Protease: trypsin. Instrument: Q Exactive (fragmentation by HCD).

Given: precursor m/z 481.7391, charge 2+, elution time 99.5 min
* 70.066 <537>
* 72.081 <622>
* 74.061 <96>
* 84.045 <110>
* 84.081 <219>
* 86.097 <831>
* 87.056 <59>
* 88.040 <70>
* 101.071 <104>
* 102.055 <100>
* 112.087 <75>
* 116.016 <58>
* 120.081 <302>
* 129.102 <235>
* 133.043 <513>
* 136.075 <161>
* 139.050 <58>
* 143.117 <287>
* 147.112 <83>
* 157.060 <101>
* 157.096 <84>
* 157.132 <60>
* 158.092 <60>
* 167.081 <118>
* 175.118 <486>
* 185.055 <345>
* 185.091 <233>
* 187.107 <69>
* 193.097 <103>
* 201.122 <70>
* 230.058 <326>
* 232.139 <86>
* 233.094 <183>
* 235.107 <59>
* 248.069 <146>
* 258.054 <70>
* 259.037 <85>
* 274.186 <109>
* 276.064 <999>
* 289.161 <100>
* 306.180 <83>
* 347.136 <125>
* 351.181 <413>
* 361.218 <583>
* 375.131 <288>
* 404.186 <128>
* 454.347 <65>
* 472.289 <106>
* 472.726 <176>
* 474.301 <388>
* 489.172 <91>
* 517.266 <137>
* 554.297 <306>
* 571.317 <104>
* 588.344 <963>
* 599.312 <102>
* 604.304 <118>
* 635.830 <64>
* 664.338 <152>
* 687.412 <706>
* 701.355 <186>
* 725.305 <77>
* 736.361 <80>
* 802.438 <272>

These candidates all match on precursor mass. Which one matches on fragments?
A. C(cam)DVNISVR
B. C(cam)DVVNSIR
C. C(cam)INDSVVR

(A)
How many b and y ions does each candidate match? 10 for A, 6 for B and 3 for C.

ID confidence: secure
Assigned peaks: 72.081 = imm V; 86.097 = imm L/I; 87.056 = imm N; 88.040 = imm D; 112.087 = imm R-NH3; 133.043 = a1; 158.092 = y1-NH3; 175.118 = y1; 187.107 = int. SV; 201.122 = int. IS; 248.069 = a2; 258.054 = b2-H2O; 274.186 = y2; 276.064 = b2; 347.136 = a3; 361.218 = y3; 375.131 = b3; 474.301 = y4; 489.172 = b4; 571.317 = y5-NH3; 588.344 = y5; 687.412 = y6; 802.438 = y7